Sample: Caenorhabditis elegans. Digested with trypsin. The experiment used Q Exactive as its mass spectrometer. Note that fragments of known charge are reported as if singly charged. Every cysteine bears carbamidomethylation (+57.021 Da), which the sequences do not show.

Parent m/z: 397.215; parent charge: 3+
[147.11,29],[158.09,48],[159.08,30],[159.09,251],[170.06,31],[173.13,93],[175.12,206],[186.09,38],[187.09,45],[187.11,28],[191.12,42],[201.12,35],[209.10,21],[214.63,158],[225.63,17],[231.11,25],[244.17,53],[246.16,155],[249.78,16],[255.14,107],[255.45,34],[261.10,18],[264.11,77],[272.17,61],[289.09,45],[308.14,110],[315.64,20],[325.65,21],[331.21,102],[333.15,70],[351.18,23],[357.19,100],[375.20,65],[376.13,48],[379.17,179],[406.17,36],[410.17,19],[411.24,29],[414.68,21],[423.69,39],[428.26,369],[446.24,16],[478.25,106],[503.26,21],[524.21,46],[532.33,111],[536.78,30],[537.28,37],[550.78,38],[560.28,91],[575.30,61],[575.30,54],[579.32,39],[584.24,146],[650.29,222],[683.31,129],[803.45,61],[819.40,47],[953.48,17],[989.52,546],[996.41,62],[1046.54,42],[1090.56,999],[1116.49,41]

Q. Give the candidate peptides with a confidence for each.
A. VTGERDFLPR [95%]

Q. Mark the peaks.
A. 158.09 y1-NH3 | 173.13 a2 | 175.12 y1 | 201.12 b2 | 255.14 y2-NH3 | 272.17 y2 | 532.33 y4 | 536.78 y9-H2O^2 | 537.28 y9-NH3^2 | 803.45 y6 | 989.52 y8 | 1090.56 y9

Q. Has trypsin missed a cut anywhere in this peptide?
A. 1, after R5.

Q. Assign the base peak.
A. m/z 1090.56 is due to y9, that is, the last 9 residues (TGERDFLPR), charge 1+.

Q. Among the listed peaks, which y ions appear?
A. y1, y2, y4, y6, y8 and y9.

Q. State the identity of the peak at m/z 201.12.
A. m/z 201.12 represents b2, namely the first 2 residues (VT), charge 1+.